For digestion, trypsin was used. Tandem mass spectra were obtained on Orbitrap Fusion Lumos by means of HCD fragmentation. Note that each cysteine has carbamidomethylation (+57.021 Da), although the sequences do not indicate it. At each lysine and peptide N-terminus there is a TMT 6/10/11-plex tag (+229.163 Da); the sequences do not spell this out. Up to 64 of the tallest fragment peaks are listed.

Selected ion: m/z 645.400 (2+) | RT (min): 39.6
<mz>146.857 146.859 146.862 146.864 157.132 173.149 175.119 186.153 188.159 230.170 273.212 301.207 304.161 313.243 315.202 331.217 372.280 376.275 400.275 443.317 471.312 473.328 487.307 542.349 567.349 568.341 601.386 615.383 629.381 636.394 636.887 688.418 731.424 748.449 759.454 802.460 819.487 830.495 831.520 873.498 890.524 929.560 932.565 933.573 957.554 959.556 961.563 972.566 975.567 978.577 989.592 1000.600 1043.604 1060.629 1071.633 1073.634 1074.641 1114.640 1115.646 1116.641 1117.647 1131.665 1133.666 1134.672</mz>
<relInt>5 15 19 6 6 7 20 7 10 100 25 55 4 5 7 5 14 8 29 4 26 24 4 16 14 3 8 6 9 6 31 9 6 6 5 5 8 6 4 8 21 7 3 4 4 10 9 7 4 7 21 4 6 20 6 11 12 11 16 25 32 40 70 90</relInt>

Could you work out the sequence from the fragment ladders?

For the precursor at m/z 645.400 in charge state 2+, the neutral mass is 1288.785 Da.

The y ions, taken from the C-terminus, build up from water plus a proton (19.018):
y1 175.119: +156.101 = R
y2 304.161: +129.042 = E
y4 748.449: +444.288 = possibly K(+229.16) + S (order not shown)
y5 819.487: +71.038 = A
y6 890.524: +71.037 = A
y7 989.592: +99.068 = V
MH+ - last y ion: 300.20 = A with the terminal +229.16

b series from the N-terminal end, starting value H+ (1.007):
b1 301.207: +300.200 = A with the terminal +229.16
b2 400.275: +99.068 = V
b3 471.312: +71.037 = A
b4 542.349: +71.037 = A
b5 629.381: +87.032 = S
Spacing between the final b ion and MH+ minus water: 642.40 = a stretch of undetermined residues

b 629.381 plus y 304.161 differs from the neutral mass plus two protons by 357.26 = K(+229.16)

So the match is AVAASKER, and its mass works out to 1288.787 Da.

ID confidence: secure, 99%
Matched peaks: {"175.119": "y1+", "230.170": "intact tag", "273.212": "a1+", "301.207": "b1+", "304.161": "y2+", "372.280": "a2+", "400.275": "b2+", "443.317": "a3+", "471.312": "b3+", "542.349": "b4+", "601.386": "a5+", "629.381": "b5+", "636.394": "precursor-H2O++", "636.887": "precursor-NH3++", "731.424": "y4-NH3+", "748.449": "y4+", "802.460": "y5-NH3+", "819.487": "y5+", "873.498": "y6-NH3+", "890.524": "y6+", "972.566": "y7-NH3+", "989.592": "y7+"}